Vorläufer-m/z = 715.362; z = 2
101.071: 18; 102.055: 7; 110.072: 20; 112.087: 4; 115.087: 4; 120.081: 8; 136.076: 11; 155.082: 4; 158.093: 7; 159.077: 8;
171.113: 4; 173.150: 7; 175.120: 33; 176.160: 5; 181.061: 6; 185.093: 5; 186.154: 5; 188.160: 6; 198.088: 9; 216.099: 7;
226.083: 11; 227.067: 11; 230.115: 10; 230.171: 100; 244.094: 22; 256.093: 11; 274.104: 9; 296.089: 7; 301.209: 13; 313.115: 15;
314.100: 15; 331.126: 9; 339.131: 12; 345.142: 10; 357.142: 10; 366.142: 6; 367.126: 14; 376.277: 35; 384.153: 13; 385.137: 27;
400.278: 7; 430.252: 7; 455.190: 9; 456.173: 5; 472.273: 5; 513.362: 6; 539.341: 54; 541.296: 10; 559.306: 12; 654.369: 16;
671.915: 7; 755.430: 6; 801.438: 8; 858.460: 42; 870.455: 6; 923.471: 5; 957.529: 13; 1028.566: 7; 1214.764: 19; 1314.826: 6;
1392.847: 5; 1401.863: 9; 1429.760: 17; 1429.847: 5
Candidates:
- QDSAAVGFDYK(tmt), probability 99%
Calculated monoisotopic mass: 1428.7088 Da
Intensity explained: 63%
Peak labels:
* 101.07 = a1+
* 120.08 = Imm-F
* 136.08 = Imm-Y
* 159.08 = internal-SA
* 171.11 = internal-AV
* 216.10 = a2+
* 226.08 = b2-H2O+
* 227.07 = b2-NH3+
* 230.12 = internal-SAA
* 230.17 = whole tag
* 244.09 = b2+
* 256.09 = internal-DSA-H2O
* 274.10 = internal-DSA
* 313.12 = b3-H2O+
* 314.10 = b3-NH3+
* 331.13 = b3+
* 345.14 = internal-DSAA
* 376.28 = y1+
* 384.15 = b4-H2O+
* 385.14 = b4-NH3+
* 455.19 = b5-H2O+
* 456.17 = b5-NH3+
* 539.34 = y2+
* 541.30 = y8-H2O++
* 654.37 = y3+
* 801.44 = y4+
* 858.46 = y5+
* 957.53 = y6+
* 1028.57 = y7+

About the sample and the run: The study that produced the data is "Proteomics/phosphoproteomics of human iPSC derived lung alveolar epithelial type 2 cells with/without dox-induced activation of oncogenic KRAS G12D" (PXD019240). Species sampled: Homo sapiens. Sample details: strain: iPSC line with NKX2-1 GFP and SFTPC tdTomato reporters; material: iPSC-derived alveolar epithelial type 2 cells; genotype: doxycycline-inducible KRAS G12D in AAVS1; extract: whole proteome; tmt mix: doxycycline vs vehicle. Enzymatic digestion was performed using trypsin. The spectra were recorded on Q Exactive HF-X. Fragment m/z values are singly charged equivalents where a charge could be assigned, and as recorded otherwise.